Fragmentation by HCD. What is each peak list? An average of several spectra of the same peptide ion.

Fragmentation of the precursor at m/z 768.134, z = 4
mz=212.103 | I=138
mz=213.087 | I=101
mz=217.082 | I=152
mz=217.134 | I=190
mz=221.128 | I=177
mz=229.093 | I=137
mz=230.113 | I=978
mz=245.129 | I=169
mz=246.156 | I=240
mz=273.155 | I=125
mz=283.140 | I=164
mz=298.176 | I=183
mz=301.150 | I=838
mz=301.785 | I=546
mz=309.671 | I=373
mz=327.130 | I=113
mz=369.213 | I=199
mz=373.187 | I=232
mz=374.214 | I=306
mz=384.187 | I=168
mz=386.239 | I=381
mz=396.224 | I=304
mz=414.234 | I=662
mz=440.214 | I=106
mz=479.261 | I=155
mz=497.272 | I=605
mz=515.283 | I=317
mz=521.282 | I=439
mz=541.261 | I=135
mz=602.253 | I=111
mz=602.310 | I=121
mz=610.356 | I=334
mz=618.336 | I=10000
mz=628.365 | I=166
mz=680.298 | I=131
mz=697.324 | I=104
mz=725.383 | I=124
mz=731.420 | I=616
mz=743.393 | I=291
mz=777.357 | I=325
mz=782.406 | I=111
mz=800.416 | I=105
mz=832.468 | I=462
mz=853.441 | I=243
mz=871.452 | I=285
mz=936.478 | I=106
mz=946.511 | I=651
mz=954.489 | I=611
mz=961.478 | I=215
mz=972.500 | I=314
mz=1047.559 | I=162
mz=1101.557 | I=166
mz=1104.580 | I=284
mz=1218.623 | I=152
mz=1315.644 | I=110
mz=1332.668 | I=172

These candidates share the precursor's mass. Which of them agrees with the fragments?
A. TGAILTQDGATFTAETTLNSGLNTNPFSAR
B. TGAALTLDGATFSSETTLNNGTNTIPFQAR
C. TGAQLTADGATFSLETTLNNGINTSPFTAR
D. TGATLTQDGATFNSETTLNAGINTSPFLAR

Answer: B

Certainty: very strong
Explained peaks:
| m/z | ion |
|---|---|
| 212.103 | b3-H2O |
| 217.082 | internal-SE |
| 217.134 | internal-PF-CO |
| 229.093 | internal-NN |
| 230.113 | b3 |
| 245.129 | internal-PF |
| 246.156 | y2 |
| 273.155 | a4 |
| 283.140 | b4-H2O |
| 301.150 | b4 |
| 309.671 | y5++ |
| 373.187 | internal-PFQ |
| 374.214 | y3 |
| 386.239 | a5 |
| 396.224 | b5-H2O |
| 414.234 | b5 |
| 497.272 | b6-H2O |
| 515.283 | b6 |
| 521.282 | y4 |
| 610.356 | b7-H2O |
| 618.336 | y5 |
| 628.365 | b7 |
| 725.383 | b8-H2O |
| 731.420 | y6 |
| 743.393 | b8 |
| 782.406 | b9-H2O |
| 800.416 | b9 |
| 832.468 | y7 |
| 853.441 | b10-H2O |
| 871.452 | b10 |
| 946.511 | y8 |
| 954.489 | b11-H2O |
| 972.500 | b11 |
| 1047.559 | y9 |
| 1101.557 | b12-H2O |
| 1104.580 | y10 |
| 1218.623 | y11 |
| 1315.644 | y12-NH3 |
| 1332.668 | y12 |